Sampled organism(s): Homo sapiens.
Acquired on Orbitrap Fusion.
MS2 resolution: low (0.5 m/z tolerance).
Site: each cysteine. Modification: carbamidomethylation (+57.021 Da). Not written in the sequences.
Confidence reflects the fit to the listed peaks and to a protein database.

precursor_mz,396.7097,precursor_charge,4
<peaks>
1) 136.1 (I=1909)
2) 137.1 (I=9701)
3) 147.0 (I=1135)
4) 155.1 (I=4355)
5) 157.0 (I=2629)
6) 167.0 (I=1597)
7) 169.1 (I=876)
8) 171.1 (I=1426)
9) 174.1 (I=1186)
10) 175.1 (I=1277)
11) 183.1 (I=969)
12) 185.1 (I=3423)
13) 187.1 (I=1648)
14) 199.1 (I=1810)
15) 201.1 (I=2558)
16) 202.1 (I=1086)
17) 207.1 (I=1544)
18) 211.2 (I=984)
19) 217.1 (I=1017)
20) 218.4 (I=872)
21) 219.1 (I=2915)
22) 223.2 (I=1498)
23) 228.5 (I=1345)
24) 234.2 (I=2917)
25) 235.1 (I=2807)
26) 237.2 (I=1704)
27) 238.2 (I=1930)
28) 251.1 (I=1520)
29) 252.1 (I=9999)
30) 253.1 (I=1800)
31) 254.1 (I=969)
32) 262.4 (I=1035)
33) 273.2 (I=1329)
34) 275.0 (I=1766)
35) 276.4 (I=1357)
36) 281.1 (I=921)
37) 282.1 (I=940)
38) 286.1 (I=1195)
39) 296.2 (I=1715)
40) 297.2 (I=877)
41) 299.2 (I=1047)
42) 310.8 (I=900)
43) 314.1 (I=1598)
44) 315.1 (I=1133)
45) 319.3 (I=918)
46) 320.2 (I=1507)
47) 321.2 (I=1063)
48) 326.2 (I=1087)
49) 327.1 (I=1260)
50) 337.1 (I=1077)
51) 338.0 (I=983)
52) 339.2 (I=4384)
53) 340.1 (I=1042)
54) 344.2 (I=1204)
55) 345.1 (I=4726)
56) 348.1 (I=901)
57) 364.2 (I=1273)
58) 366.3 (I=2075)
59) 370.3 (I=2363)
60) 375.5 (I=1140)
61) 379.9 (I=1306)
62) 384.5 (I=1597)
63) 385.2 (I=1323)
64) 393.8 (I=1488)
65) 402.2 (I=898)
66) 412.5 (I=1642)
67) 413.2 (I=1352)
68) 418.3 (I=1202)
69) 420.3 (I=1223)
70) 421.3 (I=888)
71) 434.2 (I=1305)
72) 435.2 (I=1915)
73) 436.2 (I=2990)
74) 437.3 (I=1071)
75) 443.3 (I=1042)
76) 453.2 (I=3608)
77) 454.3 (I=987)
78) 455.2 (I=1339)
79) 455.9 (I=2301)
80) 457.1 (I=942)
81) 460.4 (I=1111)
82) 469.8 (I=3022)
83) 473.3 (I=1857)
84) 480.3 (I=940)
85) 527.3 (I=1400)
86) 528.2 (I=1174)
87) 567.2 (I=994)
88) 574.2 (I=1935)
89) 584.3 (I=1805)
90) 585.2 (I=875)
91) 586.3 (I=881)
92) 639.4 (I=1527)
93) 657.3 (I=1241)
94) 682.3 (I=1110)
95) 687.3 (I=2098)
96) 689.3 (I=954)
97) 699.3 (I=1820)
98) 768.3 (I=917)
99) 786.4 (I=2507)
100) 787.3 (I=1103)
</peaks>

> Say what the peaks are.
y1 155.1; y2 252.1; y3 339.2; y4 453.2; y5 584.3; y6 699.3; b2 273.2; b3 344.2; b4 473.3; b6 657.3; b7 786.4; b7++ 393.8; b8++ 443.3; y2-H2O 234.2; b3-H2O 326.2; b6-H2O 639.4; y1-H2O or b2++ 137.1; b4-H2O or y8-H2O++ 455.2; y4 isotope 454.3; y5 isotope 585.2; b7 isotope 787.3

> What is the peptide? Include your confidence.
K(+8.01)K(+8.01)AEPSEVDMNSPK(+8.01), probability 99%

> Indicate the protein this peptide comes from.
Nucleolar RNA helicase 2 (DDX21, Q9NR30), residues 60 to 73.

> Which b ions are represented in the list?
b2, b3, b4, b6, b7 and b8.

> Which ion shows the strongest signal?
For m/z 252.1, the assignment is y2: the last 2 residues (PK), charge 1+.